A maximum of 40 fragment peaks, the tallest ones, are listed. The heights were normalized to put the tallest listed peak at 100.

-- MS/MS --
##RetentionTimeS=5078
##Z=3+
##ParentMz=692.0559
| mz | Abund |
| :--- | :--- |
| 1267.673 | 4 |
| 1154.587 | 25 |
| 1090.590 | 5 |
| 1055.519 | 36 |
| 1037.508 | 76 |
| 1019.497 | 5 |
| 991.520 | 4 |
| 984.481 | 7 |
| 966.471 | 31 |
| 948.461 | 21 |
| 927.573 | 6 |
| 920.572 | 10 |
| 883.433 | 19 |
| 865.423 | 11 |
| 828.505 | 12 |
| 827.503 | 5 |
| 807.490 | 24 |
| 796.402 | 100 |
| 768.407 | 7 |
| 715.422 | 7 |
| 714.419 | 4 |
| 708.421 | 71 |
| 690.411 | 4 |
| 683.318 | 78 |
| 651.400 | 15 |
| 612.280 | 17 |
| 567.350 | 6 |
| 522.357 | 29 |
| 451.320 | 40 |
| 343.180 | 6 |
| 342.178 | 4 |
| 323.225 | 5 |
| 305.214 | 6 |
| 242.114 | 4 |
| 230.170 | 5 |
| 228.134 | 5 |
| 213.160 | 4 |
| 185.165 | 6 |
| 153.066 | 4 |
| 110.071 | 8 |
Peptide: (tmtpro)-C(cam)M(ox)ALSTAVLVGEAK(tmtpro) (99%)
Modified residues: a TMTpro tag on the N-terminus, carbamidomethylation on C1, oxidation on M2 and a TMTpro tag on K14
Chemical formula: C77[13C]14H158N18[15N]4O27S2
Calculated mass: 2073.1459 Da
Intensity explained: 86%
Bonds covered: 12 of 13
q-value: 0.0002
Order taken from the database: C1-M2
Matched peaks: VL-CO internal (185.165), VL internal (213.160), tag ion (305.214), y(1) (451.320), y(2) (522.357), b(2) (612.280), y(3) (651.400), b(3) (683.318), y(4)-H2O (690.411), y(4) (708.421), a(4) (768.407), b(4) (796.402), y(5) (807.490), b(5)-H2O (865.423), b(5) (883.433), y(6) (920.572), b(6)-H2O (966.471), b(6) (984.481), b(7)-CH4SO (991.520), b(7)-H2O (1037.508), b(7) (1055.519), b(8)-CH4SO (1090.590), b(8) (1154.587), b(9) (1267.673)

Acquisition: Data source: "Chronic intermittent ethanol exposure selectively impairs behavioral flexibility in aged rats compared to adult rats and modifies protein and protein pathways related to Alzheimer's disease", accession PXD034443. The sample was prepared from Rattus norvegicus. Conditions of this sample: material: hippocampus; time: young adult (8 weeks old at start); tmt mix: ethanol gavage and water gavage rats; fraction: 7. Protease used: trypsin. MS instrument: Q Exactive HF.